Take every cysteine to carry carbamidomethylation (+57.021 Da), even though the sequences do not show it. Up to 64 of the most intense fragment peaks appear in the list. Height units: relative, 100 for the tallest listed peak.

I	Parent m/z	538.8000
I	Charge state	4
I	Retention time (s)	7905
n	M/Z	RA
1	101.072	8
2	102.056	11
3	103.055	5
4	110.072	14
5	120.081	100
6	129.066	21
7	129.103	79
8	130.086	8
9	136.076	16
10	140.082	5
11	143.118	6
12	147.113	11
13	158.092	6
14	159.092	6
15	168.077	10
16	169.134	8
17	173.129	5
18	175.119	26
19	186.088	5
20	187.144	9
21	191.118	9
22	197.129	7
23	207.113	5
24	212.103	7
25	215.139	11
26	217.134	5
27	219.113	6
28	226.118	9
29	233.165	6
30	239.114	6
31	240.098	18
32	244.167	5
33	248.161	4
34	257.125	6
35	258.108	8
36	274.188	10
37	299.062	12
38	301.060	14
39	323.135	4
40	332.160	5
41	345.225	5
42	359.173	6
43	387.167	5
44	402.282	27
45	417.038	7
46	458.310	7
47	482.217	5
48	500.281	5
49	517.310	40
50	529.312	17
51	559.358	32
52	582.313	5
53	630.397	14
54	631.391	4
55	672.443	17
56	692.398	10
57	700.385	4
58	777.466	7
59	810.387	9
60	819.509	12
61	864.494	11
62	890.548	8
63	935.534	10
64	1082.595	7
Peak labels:
y1	175.119
y2	274.188
y3	402.282
y4	517.310
y5	630.397
y6	777.466
y7	864.494
y8	935.534
y9	1082.595
b2	258.108
y1-NH3	158.092
y4-NH3	500.281
b2-H2O	240.098
a1	102.056
imm. Q	101.072
imm. F	120.081
Putative peptide: EQIKTLN[Deamidated]NKFASFIDKVR
Conf.: 0.50
Alternative assignments: EQIKTLNN[Deamidated]KFASFIDKVR (0.45)
Neutral mass: 2151.171 Da

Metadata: The sample analysed here came from Homo sapiens. Sample details: material: peripheral blood mononuclear cells; treatment: untreated control; extract: cytoplasmic proteins; method: LC-MS/MS, Q Exactive. The digest was prepared with trypsin. The experiment used HCD for fragmentation.